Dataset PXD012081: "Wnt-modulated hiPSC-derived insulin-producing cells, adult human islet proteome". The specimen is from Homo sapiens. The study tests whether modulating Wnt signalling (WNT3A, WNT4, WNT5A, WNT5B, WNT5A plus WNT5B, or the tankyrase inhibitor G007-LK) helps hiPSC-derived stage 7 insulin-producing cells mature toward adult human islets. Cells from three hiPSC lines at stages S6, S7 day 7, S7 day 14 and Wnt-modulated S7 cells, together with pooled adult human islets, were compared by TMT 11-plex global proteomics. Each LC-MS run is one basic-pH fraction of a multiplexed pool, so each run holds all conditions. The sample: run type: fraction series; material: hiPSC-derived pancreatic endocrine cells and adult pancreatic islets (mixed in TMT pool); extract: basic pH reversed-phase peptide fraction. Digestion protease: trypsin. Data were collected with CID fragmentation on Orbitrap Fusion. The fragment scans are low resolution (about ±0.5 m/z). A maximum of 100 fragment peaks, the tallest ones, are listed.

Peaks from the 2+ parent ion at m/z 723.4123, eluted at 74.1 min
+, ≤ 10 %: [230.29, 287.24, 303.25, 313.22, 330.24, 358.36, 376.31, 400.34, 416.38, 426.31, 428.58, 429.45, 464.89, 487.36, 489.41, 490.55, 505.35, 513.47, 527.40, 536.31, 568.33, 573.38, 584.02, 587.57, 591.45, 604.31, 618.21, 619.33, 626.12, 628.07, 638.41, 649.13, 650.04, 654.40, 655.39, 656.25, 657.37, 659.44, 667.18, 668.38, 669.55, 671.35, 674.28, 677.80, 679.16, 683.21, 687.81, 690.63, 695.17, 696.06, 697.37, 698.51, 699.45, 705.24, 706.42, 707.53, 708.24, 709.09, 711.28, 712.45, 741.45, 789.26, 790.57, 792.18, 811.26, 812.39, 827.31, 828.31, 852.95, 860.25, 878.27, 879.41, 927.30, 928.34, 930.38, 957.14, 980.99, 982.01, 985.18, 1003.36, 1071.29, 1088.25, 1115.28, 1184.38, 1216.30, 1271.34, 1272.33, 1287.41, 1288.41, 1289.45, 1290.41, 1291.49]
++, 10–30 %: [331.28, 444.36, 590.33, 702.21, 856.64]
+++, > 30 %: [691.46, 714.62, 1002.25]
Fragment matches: y5 at 590.33 | y6 +D at 705.24 | y9 +PLS at 1002.25 | b1 +[TMT6plex]-T at 331.28 | b2 +I at 444.36 | b4 +PL at 654.40 | b6 +SD at 856.64 | y5-17 at 573.38 | b2-18 at 426.31 | a1 at 303.25 | a2 at 416.38 | prec-18^2 at 714.62 | y5 iso1 at 591.45 | b4 iso1 at 655.39 | y6 iso1 at 706.42 | y9 iso1 at 1003.36
Candidate: [TMT6plex]-TIPLSDNTISR - 99%
PTMs: a TMT 6/10/11-plex tag on the N-terminus
Chemical formula: C59[13C]4H109N16[15N]O21
Cleavages seen: 5 of 10
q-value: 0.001
Residues whose order the peaks leave open: P3-L4, N7-R11